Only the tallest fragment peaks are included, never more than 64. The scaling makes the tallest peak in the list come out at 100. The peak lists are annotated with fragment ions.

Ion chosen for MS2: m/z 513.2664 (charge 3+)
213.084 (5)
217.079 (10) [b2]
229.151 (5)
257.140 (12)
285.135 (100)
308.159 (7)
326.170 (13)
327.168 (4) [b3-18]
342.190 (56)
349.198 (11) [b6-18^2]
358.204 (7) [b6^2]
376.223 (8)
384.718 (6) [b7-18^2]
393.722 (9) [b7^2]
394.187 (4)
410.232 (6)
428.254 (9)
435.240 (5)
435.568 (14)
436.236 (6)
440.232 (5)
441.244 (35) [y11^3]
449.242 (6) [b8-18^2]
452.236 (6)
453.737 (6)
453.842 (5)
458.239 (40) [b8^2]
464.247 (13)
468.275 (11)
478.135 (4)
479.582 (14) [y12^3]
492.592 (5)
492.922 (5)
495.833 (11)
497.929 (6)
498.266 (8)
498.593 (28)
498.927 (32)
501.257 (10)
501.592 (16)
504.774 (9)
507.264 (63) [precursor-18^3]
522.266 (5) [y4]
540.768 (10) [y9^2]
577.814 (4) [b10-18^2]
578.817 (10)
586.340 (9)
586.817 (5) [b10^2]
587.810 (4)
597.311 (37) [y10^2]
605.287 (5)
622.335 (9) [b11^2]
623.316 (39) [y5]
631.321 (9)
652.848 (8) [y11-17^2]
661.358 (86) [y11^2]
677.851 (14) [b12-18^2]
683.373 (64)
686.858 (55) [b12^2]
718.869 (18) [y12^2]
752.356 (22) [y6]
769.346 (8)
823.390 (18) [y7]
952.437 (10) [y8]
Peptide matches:
1. TDKLKEAETRAEF (0.99)
Modified residues: none
Elemental formula: C66H108N18O24
Monoisotopic mass: 1536.7784 Da
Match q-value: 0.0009
From protein: Tropomyosin alpha-3 chain (TPM3, P06753)
Residues: 230-242
Organism: Homo sapiens
Order not fixed by the main ion series: none

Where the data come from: Taxonomy: Homo sapiens. The sample: material: peripheral blood mononuclear cells; clinical group: acute myeloid leukemia; extract: HLA-bound peptides (immunoprecipitation). Digestion protocol: none (no protease). Ions fragmented via CID.